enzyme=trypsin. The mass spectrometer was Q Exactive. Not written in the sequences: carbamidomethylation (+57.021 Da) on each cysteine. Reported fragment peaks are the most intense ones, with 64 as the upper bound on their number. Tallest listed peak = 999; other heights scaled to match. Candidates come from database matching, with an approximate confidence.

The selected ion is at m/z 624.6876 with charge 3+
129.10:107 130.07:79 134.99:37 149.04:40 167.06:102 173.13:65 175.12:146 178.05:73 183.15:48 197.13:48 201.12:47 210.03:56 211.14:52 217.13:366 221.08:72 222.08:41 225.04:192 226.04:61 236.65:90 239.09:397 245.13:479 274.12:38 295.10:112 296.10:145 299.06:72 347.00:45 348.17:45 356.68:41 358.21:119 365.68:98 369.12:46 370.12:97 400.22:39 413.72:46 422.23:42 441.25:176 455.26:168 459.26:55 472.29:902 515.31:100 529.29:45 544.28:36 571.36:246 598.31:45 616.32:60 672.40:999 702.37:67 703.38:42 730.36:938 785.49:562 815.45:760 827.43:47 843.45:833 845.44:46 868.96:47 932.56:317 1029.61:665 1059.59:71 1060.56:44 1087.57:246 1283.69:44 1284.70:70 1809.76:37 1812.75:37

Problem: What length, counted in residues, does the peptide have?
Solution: The peptide has 16 residues.

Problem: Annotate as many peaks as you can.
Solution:
m/z 175.12: y1
m/z 472.29: y4
m/z 236.65: y4²⁺
m/z 571.36: y5
m/z 672.40: y6
m/z 785.49: y7
m/z 932.56: y8
m/z 1029.61: y9
m/z 515.31: y9²⁺
m/z 529.29: b4
m/z 616.32: b5
m/z 730.36: b6
m/z 365.68: b6²⁺
m/z 843.45: b7
m/z 422.23: b7²⁺
m/z 1087.57: b9
m/z 455.26: y4-NH3
m/z 598.31: b5-H2O
m/z 356.68: b6-H2O²⁺
m/z 413.72: b7-NH3²⁺
m/z 1283.69: b11-H2O
m/z 702.37: a6
m/z 815.45: a7
m/z 173.13: TV-CO internal
m/z 183.15: IP-CO internal
m/z 197.13: VP internal
m/z 201.12: TV internal
m/z 211.14: IP internal
m/z 217.13: PF-CO internal
m/z 245.13: PF internal
m/z 274.12: SW internal
m/z 358.21: IPF internal
m/z 459.26: PFIT internal
m/z 1284.70: b11-H2O M+1

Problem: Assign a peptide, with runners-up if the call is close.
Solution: VRSWSNIPFITVPLSR
How sure: 99%

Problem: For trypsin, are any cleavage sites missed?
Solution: It contains 1, located after R2.

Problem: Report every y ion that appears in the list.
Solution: y1, y4, y5, y6, y7, y8 and y9.

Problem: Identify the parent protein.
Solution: Delta-1-pyrroline-5-carboxylate synthase (ALDH18A1, P54886, Homo sapiens), residues 40 to 55 (other genes whose proteins hold it: 1).

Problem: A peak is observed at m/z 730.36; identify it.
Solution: What appears at m/z 730.36 is b6, namely the first 6 residues (VRSWSN), charge 1+.